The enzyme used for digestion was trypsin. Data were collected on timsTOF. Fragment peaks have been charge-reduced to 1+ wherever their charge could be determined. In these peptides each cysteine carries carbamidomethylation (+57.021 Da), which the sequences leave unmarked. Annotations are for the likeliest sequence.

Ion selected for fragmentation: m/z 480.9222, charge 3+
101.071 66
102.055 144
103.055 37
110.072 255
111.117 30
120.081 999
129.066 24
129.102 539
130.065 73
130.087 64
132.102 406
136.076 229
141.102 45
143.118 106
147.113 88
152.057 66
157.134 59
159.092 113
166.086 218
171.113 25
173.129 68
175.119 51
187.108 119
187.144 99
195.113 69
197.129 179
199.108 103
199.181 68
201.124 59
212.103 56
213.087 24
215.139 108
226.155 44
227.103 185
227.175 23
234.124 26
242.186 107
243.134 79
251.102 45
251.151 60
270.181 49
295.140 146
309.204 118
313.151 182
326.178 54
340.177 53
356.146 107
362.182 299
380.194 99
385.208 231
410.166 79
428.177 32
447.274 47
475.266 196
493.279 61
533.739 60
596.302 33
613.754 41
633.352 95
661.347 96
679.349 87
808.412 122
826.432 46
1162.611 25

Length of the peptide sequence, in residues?
A total of 11 residues.

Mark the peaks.
132.102 (y1+); 243.134 (b2+); 380.194 (b3+); 493.279 (b4+); 679.349 (b5+); 340.177 (b5++); 826.432 (b6+); 362.182 (b3-H2O+); 475.266 (b4-H2O+); 661.347 (b5-H2O+); 808.412 (b6-H2O+); 1162.611 (b9-H2O+); 102.055 (a1+); 215.139 (a2+); 199.108 (internal PE-CO); 226.155 (internal KP); 227.103 (internal PE); 251.151 (internal IH); 356.146 (internal PEE); 110.072 (immonium H); 120.081 (immonium F); 159.092 (immonium W)

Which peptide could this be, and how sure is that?
1) EIHLWFKPEEL | confident, 99%